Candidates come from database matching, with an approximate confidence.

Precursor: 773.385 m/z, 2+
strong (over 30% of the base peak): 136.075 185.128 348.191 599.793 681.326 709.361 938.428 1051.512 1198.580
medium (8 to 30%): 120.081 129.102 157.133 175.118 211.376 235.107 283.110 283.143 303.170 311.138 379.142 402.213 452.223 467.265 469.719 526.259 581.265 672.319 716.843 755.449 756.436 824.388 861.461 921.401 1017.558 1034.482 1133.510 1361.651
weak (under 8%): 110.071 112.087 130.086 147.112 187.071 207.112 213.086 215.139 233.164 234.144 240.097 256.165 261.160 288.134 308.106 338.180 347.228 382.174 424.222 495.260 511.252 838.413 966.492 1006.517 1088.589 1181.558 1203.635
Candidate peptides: {"LAYFLNDKENYR": "99%"}
PTMs: none
Calculated monoisotopic mass: 1544.7623 Da
Bond coverage: 11 of 11
Protein: Anoctamin (LOC116299980, A0A6P8I7M1)
Location: 399-410
Measured neutral mass: 1544.755 Da
Ion assignments: y1 at 175.12, y2 at 338.18, y3 at 452.22, y4 at 581.27, y5 at 709.36, y6 at 824.39, y7 at 938.43, y7²⁺ at 469.72, y8 at 1051.51, y8²⁺ at 526.26, y9 at 1198.58, y9²⁺ at 599.79, y10 at 1361.65, y10²⁺ at 681.33, y11²⁺ at 716.84, b2 at 185.13, b3 at 348.19, b4 at 495.26, y7-NH3 at 921.40, y8-NH3 at 1034.48, y9-NH3 at 1181.56, y10-H2O²⁺ at 672.32, a2 at 157.13, a4 at 467.27, int(AY-CO) at 207.11, int(FL-CO) at 233.16, int(AY) at 235.11, int(FL) at 261.16, int(YF-CO) at 283.14, int(YF) at 311.14, int(AYF) at 382.17, int(YFL) at 424.22, imm R-NH3 at 112.09, imm F at 120.08, imm Y at 136.08

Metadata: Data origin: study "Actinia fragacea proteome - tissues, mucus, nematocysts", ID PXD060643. Biological source: Actinia fragacea. Sample conditions: material: nematocysts; extract: SDT buffer protein extract, trypsin digest. Proteins were subjected to digestion with trypsin. Instrument | Q Exactive HF.